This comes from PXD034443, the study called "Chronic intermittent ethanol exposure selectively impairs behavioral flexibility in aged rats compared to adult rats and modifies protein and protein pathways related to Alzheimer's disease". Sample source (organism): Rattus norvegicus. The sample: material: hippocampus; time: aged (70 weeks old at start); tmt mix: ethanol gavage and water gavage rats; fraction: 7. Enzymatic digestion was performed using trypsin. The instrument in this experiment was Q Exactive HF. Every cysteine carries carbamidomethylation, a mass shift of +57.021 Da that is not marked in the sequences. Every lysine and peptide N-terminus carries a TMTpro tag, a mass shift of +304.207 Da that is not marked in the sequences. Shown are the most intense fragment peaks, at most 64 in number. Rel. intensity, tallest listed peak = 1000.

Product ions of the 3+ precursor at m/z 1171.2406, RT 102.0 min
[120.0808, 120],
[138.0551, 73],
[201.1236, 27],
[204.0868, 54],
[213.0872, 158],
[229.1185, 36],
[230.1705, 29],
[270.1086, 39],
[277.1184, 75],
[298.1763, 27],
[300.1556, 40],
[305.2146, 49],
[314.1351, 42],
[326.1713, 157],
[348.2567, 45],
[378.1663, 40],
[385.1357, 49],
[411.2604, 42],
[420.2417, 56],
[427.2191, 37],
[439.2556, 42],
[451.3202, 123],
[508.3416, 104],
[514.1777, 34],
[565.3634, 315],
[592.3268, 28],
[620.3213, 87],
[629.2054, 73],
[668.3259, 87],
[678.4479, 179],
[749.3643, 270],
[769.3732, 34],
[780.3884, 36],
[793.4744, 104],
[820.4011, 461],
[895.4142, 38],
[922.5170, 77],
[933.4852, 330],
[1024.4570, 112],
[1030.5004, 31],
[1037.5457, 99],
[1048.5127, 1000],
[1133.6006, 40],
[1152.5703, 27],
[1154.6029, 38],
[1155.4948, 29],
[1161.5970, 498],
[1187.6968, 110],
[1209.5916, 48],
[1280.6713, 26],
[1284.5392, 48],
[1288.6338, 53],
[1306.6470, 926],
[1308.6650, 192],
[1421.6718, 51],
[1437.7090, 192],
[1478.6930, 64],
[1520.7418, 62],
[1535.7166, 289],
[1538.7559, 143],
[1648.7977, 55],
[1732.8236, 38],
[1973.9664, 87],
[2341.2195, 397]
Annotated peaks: y1 (451.3202), y2 (508.3416), y3 (565.3634), y4 (678.4479), y5 (793.4744), y6 (922.5170), y7 (1037.5457), y8 (1152.5703), y9 (1209.5916), y10 (1306.6470), y11 (1421.6718), y12 (1478.6930), y13 (1535.7166), y14 (1648.7977), y17 (1973.9664), b1 (420.2417), b3 (620.3213), b4 (749.3643), b5 (820.4011), b6 (933.4852), b7 (1048.5127), b8 (1161.5970), b9 (1308.6650), b10 (1437.7090), b11 (1538.7559), y10-H2O (1288.6338), b7-H2O (1030.5004), b11-H2O (1520.7418), b13-H2O (1732.8236), a3 (592.3268), a8 (1133.6006), a9 (1280.6713), internal LD-CO (201.1236), internal PD (213.0872), internal LD (229.1185), internal GDP (270.1086), internal FE (277.1184), internal ALD (300.1556), internal TPD (314.1351), internal PDL (326.1713), internal FET (378.1663), internal DPGD (385.1357), internal TPDL (427.2191), internal PDLI (439.2556), internal PGDDE (514.1777), internal PGDDED (629.2054), F immonium (120.0808), whole tag (305.2146)
Peptide call: DAEEALDIFETPDLIGGDPGDDEDLGGK (0.99)
Share of listed intensity explained: 86% | Bonds covered: 24 of 27 | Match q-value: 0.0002 | Species: Rattus norvegicus | Observed mass: 3510.700 Da